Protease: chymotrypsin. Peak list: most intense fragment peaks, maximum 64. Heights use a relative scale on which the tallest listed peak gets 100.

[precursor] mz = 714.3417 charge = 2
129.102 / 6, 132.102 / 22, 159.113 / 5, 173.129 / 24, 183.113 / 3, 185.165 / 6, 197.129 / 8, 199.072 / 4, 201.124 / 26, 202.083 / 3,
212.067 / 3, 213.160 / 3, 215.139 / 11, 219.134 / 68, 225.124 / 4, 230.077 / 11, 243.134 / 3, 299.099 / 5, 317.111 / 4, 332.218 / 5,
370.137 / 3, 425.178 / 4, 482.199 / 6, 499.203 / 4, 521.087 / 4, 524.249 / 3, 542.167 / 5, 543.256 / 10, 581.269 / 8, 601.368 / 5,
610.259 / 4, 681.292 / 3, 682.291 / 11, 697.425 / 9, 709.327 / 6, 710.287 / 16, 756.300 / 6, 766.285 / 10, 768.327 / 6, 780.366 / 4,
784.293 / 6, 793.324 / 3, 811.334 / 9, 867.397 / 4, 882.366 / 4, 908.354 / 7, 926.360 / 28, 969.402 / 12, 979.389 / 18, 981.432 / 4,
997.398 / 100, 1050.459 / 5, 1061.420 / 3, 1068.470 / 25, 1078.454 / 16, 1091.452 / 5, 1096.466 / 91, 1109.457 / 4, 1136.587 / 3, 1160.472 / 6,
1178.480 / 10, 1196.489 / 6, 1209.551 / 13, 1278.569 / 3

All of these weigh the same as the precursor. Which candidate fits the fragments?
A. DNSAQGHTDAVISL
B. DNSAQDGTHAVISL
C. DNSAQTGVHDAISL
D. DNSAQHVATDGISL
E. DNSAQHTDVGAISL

A = DNSAQGHTDAVISL. Match counts for b and y ions: 12 for A, 10 for B, 7 for C, 7 for D and 7 for E.

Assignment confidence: high
Ion assignments: {"y1": 132.102, "internal VI-28": 185.165, "y2-18": 201.124, "a2": 202.083, "b2-18": 212.067, "internal VI": 213.160, "y2": 219.134, "b2": 230.077, "b3-18": 299.099, "b3": 317.111, "y3": 332.218, "b4-18": 370.137, "internal HTDA": 425.178, "b10^2": 499.203, "a7": 682.291, "b7": 710.287, "b8-18": 793.324, "b8": 811.334, "b9-18": 908.354, "b9": 926.360, "a10": 969.402, "b10-18": 979.389, "b10": 997.398, "a11": 1068.470, "b11-18": 1078.454, "b11": 1096.466, "b12": 1209.551, "b13-18": 1278.569}